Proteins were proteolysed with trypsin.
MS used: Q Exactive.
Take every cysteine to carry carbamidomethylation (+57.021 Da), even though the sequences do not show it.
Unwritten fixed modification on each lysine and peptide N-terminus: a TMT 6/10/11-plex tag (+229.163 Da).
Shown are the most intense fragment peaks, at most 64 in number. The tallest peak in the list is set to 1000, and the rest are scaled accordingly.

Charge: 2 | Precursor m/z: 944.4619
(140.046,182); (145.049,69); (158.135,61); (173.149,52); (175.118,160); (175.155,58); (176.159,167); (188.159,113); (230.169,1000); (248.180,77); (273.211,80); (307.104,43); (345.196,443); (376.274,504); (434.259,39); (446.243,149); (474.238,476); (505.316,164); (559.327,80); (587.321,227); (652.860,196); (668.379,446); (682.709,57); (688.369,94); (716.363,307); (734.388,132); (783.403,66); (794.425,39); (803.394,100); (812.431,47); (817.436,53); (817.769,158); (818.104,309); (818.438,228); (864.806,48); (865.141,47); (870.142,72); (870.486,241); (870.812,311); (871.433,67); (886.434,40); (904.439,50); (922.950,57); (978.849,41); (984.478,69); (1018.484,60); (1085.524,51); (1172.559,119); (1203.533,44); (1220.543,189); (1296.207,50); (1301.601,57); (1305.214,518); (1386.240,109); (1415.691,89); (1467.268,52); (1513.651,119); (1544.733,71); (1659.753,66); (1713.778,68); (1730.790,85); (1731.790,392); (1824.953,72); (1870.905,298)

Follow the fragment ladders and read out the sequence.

The precursor is at m/z 944.4619, its charge is 2+, and its neutral mass is 1886.909 Da.

The y series is read from the C-terminus and starts from water plus a proton (19.018):
y1 376.274: +357.256 = K(+229.16)
y2 505.316: +129.042 = E
y3 668.379: +163.063 = Y
y4 783.403: +115.024 = D
y6 984.478: +201.075 = perhaps N + S (order unknown)
y7 1085.524: +101.046 = T
y8 1172.559: +87.035 = S
y9 1301.601: +129.042 = E
From: last y ion; to: whole peptide (MH+); difference: 586.32 = a stretch that the mass alone does not identify

Reading the b ions from the N-terminus, with a proton (1.007) as the start:
b1 345.196: +344.189 = D with the terminal +229.16
b2 474.238: +129.042 = E
b3 587.321: +113.083 = L/I
b4 716.363: +129.042 = E
b5 803.394: +87.031 = S
b6 904.439: +101.045 = T
b7 1018.484: +114.045 = N
b9 1220.543: +202.059 = perhaps A + M, or D + S (order unknown)
Last b -> MH+ - H2O (whole peptide): 649.36 = a stretch that the mass alone does not identify

Between the cleavages of b 1018.484 and y 783.403, by the precursor mass: 87.04 = S

The assignment is DELESTNSDYEK, and calculation gives its mass as 1886.915 Da. The mass differences alone cannot distinguish L from I.

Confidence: 99%
Interpreted peaks:
  230.169 tag ion
  376.274 y(1)
  474.238 b(2)
  668.379 y(3)
  345.196 b(1)
  716.363 b(4)
  587.321 b(3)
  1220.543 b(9)
  505.316 y(2)
  446.243 a(2)
  1172.559 y(8)
  803.394 b(5)
  688.369 a(4)
  559.327 a(3)
  984.478 y(6)
  783.403 y(4)
  1018.484 b(7)
  1301.601 y(9)
  1085.524 y(7)
  904.439 b(6)
  886.434 b(6)-H2O